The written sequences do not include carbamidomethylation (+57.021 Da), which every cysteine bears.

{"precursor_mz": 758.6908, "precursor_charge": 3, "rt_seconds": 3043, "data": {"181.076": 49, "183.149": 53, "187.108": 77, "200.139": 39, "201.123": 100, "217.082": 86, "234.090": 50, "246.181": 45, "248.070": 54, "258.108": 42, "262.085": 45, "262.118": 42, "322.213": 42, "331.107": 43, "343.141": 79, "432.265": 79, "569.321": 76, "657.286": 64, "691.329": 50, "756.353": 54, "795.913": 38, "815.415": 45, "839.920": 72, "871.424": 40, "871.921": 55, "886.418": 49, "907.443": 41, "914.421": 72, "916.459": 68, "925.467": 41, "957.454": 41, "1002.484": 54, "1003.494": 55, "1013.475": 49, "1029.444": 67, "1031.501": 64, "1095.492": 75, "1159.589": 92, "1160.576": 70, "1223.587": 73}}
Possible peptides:
  LSCTASGFNIKDTYM(ox)HWVK	90%
Modifications: oxidation on M15 | Monoisotopic mass: 2273.0609 Da | Intensity explained: 36% | Backbone bonds with an ion: 8 of 18 | Residues whose order the peaks leave open: L1-S2, T4-A5, S6-I10, D12-M15, V18-K19
Matched peaks: b_2 = 201.123, y_9-CH4SO = 1159.589, y_3 = 432.265, b_3-H2O = 343.141, y_4 = 569.321, y_8 = 1095.492, y_9 = 1223.587, y_14++ isotope = 871.921, y_6-CH4SO = 815.415, y_2 = 246.181, y_16-CH4SO++ = 925.467, y_16++ = 957.454, y_14++ = 871.424

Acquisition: The protease used was trypsin. Instrument = Q Exactive; fragmentation = HCD.